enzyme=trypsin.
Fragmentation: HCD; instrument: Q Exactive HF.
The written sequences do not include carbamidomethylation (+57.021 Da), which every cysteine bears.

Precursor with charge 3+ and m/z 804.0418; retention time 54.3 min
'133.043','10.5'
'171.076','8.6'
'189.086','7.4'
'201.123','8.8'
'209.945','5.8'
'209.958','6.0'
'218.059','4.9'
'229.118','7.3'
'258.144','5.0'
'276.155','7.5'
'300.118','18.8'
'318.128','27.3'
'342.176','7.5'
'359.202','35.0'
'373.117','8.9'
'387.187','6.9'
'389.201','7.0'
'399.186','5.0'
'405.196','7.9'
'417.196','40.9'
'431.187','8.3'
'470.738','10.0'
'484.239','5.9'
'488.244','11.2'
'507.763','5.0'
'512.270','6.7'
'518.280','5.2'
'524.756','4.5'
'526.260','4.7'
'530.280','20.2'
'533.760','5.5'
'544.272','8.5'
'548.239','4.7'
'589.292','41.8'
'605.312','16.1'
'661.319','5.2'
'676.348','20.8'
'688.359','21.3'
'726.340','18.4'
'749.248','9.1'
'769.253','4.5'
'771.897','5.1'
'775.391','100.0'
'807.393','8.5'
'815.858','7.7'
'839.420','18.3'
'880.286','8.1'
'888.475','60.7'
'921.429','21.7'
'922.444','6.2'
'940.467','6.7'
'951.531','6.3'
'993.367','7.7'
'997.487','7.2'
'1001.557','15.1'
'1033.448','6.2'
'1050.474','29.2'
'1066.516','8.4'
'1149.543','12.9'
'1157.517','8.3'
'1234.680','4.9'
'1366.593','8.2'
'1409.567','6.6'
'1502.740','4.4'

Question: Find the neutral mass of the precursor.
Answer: 2409.104 Da, i.e. (m/z − 1.00728) × 3.

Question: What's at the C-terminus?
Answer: It is arginine (R).

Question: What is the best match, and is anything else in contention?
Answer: STEVIMSCGSDNQLISVTEPSR
P(correct): 0.99
Alternative assignments: n/a

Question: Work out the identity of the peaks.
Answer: y(3) = 359.202, y(4) = 488.244, y(5) = 589.292, y(6) = 688.359, y(7) = 775.391, y(8) = 888.475, y(9) = 1001.557, y(14) = 1502.740, b(2) = 189.086, b(3) = 318.128, b(4) = 417.196, b(5) = 530.280, b(6) = 661.319, b(13) = 1409.567, y(3)-17 = 342.176, b(2)-18 = 171.076, b(3)-18 = 300.118, b(4)-18 = 399.186, b(5)-18 = 512.270, a(4) = 389.201, IS internal = 201.123, CG internal = 218.059, EV internal = 229.118, C(cam) immonium = 133.043

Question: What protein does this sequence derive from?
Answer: Glucosidase 2 subunit beta (LOC116287952, A0A6P8HD93, Actinia tenebrosa), residues 443 to 464.

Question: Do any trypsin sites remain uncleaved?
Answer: It has none.

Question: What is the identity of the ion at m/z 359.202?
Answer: The annotation at m/z 359.202 is y(3), which stands for the last 3 residues (PSR), charge 1+.